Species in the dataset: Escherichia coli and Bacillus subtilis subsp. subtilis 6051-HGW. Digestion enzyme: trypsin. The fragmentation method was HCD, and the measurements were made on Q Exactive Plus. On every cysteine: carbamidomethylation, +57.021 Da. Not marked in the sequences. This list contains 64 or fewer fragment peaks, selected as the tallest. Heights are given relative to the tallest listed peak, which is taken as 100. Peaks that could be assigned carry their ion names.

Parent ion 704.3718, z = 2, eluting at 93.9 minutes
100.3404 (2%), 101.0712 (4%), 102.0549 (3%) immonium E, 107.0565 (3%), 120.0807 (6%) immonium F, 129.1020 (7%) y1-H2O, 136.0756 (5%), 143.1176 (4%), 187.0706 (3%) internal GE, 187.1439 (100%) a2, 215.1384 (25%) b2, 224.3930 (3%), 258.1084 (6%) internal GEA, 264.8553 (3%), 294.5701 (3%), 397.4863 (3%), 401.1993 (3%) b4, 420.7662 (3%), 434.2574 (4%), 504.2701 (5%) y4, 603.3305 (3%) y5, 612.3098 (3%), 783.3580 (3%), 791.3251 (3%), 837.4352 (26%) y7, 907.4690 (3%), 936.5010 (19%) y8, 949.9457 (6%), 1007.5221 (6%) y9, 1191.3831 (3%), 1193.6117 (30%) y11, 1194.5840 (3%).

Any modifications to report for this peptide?
No, nothing to report.

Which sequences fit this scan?
TLGEAVSFVEEVK (99%)

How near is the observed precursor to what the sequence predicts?
Calc. m/z 704.3719, error -0.2 ppm.